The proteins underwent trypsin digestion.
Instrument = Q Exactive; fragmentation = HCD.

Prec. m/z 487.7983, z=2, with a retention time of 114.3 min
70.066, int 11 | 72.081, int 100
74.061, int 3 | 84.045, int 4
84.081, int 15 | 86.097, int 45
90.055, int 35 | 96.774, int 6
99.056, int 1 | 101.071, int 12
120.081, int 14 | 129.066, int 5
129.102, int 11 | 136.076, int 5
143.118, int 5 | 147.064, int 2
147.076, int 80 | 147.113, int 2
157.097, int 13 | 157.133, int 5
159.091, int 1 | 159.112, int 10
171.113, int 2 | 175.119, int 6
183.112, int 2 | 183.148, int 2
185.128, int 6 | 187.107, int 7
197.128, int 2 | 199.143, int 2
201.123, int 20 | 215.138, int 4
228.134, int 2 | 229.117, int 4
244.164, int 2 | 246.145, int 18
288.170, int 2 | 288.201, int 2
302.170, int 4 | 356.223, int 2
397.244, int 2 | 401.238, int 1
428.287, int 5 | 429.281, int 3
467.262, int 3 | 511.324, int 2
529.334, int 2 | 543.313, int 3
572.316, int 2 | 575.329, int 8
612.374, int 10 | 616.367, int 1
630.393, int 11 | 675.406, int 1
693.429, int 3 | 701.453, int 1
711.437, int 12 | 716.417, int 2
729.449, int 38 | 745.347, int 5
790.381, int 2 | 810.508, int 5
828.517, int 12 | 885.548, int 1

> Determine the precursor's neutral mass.
First m/z − 1.00728, then × 2: 973.582 Da.

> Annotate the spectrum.
72.081 (imm. V), 74.061 (imm. T), 84.081 (imm. K-NH3), 86.097 (imm. L/I), 90.055 (y1), 129.066 (y2-H2O), 129.102 (int. VG-CO), 147.076 (y2), 157.097 (int. VG), 159.112 (int. SV-CO), 183.112 (int. TV-H2O), 187.107 (int. SV), 197.128 (int. IT-H2O), 199.143 (int. VV), 201.123 (int. TV), 215.138 (int. IT), 228.134 (y3-H2O), 246.145 (y3), 302.170 (int. TTV), 356.223 (b7-H2O 2+), 401.238 (int. SVIT), 428.287 (b4), 511.324 (b5-H2O), 529.334 (b5), 612.374 (b6-H2O), 701.453 (a7), 711.437 (b7-H2O), 729.449 (b7), 810.508 (b8-H2O), 828.517 (b8), 885.548 (b9)

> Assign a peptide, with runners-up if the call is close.
KSVITTVVGA
Est. probability: 99%